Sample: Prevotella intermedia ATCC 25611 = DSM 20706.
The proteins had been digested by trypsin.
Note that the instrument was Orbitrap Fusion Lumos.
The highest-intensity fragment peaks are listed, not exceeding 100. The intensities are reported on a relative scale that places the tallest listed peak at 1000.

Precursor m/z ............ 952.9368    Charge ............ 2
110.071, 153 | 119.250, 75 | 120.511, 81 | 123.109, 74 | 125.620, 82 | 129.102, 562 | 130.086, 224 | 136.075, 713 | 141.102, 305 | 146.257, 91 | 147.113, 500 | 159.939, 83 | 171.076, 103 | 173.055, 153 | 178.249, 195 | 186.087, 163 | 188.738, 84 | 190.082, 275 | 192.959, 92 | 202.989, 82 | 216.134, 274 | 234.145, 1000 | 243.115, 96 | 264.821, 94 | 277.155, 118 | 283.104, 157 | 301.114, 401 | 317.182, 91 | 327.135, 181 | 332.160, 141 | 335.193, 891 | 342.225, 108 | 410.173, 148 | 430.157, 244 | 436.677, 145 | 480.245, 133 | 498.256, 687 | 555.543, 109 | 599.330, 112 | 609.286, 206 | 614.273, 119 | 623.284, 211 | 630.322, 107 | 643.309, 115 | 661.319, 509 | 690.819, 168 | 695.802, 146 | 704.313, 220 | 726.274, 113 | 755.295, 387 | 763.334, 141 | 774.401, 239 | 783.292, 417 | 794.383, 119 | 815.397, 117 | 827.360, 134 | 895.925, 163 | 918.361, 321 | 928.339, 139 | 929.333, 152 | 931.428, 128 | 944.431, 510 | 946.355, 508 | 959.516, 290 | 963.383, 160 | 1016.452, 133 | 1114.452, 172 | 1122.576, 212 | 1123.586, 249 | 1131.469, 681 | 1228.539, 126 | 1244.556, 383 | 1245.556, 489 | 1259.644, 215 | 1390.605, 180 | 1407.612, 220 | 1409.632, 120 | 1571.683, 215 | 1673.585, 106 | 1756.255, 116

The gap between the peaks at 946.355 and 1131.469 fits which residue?
The gap is 185.114, which matches lysine (K) with carbamidomethylation, residue mass 185.116.

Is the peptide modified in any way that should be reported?
Yes, the peptide has carbamidomethylation on K9.

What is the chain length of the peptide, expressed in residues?
The peptide is 15 residues long.

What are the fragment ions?
y1 +K	147.113
y2 +S	234.145
y3 +T	335.193
y4 +Y	498.256
y5 +Y	661.319
y6 +I	774.401
y7 +K[Carbamidomethyl]	959.516
y8 +Y	1122.576
y9 +H	1259.644
y9++	630.322
b2 +DG	173.055
b3 +Q	301.114
b4 +E	430.157
b7 +TDH	783.292
b8 +Y	946.355
b9 +K[Carbamidomethyl]	1131.469
b10 +I	1244.556
b11 +Y	1407.612
b11++	704.313
y1-H2O	129.102
y1-NH3	130.086
y2-H2O	216.134
y3-H2O	317.182
y4-H2O	480.245
y5-H2O	643.309
b3-H2O	283.104
b8-H2O	928.339
b8-NH3	929.333
b9-NH3	1114.452
b10-NH3++	614.273
b11-NH3++	695.802
b13-H2O++	827.360
a7	755.295
a8	918.361
prec-NH3++	944.431
int GQ	186.087
int IY	277.155
int YY	327.135
int HYK[Carbamidomethyl]I	599.330
immonium H	110.071
immonium Y	136.075
y8 isotope	1123.586
b10 isotope	1245.556

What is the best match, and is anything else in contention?
DGQETDHYK[Carbamidomethyl]IYYTSK
Match probability: 90%

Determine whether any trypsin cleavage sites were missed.
No, none.

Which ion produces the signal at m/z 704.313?
The ion b11++ gives the peak at m/z 704.313; it corresponds to the first 11 residues (DGQETDHYKIY), charge 2+.

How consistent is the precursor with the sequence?
Computed m/z 952.9367, giving +0.1 ppm error.

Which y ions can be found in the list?
y1, y2, y3, y4, y5, y6, y7, y8 and y9.